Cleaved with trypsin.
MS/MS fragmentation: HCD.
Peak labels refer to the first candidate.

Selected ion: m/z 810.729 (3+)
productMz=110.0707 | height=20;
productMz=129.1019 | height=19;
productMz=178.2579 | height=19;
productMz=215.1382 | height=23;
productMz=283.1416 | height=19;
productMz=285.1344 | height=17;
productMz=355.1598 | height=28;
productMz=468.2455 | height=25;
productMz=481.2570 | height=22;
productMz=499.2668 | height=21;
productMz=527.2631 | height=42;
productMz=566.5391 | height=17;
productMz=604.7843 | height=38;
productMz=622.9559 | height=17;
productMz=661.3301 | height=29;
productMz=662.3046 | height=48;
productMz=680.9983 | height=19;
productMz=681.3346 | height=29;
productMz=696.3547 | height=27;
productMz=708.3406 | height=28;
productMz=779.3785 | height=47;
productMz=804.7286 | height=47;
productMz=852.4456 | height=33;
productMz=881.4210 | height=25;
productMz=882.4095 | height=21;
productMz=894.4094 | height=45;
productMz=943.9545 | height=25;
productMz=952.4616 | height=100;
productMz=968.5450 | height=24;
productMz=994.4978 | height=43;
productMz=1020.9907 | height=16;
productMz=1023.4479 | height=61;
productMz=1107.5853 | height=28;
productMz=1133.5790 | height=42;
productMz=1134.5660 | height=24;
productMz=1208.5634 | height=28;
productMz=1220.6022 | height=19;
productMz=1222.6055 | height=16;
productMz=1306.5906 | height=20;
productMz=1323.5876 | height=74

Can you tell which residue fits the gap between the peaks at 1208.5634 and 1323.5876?
The match is asparagine (N) with deamidation: gap 115.0242, residue mass 115.0269.

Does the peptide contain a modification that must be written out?
Yes; deamidation on N10.

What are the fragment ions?
952.4616 (y17++), 1323.5876 (y12), 1023.4479 (y9), 662.3046 (y12++), 804.7286 (prec-H2O+++), 779.3785 (y7), 894.4094 (y8), 994.4978 (b8), 527.2631 (b4), 604.7843 (y11++), 681.3346 (y18+++ 13C), 708.3406 (y6), 1107.5853 (b9), 1208.5634 (y11), 355.1598 (int(PEQ)), 696.3547 (int(PEQLIN[Deamidated])), 943.9545 (y17-NH3++), 881.4210 (b7), 468.2455 (int(PEQL)), 215.1382 (a2), 499.2668 (a4), 110.0707 (immonium H), 680.9983 (y18+++), 285.1344 (int(FH)), 1020.9907 (y18++), 1222.6055 (b10)

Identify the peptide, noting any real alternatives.
ELFHPEQLIN[Deamidated]GKEDAANNYAR
Estimated probability: 0.99